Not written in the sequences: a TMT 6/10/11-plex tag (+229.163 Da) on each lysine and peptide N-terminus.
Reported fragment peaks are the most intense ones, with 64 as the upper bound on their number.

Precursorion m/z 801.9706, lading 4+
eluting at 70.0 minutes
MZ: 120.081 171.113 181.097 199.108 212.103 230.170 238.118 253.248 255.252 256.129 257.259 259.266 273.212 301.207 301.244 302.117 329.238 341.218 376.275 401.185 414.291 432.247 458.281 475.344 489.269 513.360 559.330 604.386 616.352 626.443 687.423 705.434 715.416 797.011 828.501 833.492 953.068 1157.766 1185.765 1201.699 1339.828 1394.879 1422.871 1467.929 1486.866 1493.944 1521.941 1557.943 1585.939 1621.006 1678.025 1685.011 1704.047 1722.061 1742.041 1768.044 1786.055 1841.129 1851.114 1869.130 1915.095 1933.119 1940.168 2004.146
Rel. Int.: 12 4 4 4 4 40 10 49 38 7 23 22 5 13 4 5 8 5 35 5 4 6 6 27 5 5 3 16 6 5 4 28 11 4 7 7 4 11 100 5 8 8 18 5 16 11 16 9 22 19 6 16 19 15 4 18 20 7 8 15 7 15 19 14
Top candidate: VETGVIKPGM[+15.9949]VVTFAPTGLQTEVK 99%
Molecular formula: C137[13C]12H249N30[15N]3O41S | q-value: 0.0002 | Measured neutral mass: 3203.853 Da | Order not fixed by the main ion series: P8-G9, P16-L19
Assignments: F immonium = 120.081, internal GL = 171.113, internal PT-18 = 181.097, internal PT = 199.108, intact tag = 230.170, internal PTG-18 = 238.118, internal PTG = 256.129, a1 = 301.244, internal PGM[+15.9949] = 302.117, b1 = 329.238, y1 = 376.275, internal PGM[+15.9949]V = 401.185, b2 = 458.281, y2 = 475.344, b3 = 559.330, y3 = 604.386, b4 = 616.352, y4-18 = 687.423, y4 = 705.434, b5 = 715.416, b6 = 828.501, y5 = 833.492, a7 = 1157.766, b7 = 1185.765, y9 = 1201.699, b9 = 1339.828, b10-64 = 1422.871, b10 = 1486.866, b11-64 = 1521.941, a11 = 1557.943, b11 = 1585.939, b12-64 = 1621.006, b12 = 1685.011, b13-64 = 1722.061, b13-18 = 1768.044, b13 = 1786.055, b14-64 = 1869.130, b14-18 = 1915.095, b14 = 1933.119, b15-64 = 1940.168, b15 = 2004.146

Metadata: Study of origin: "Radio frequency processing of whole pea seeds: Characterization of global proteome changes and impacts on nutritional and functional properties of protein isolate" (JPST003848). The sample was obtained from Lathyrus oleraceus subsp. oleraceus. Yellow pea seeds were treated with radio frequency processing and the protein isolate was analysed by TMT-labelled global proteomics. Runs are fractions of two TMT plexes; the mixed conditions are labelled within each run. Sample conditions: material: seed protein isolate. enzyme=trypsin. The mass spectrometer was Q Exactive.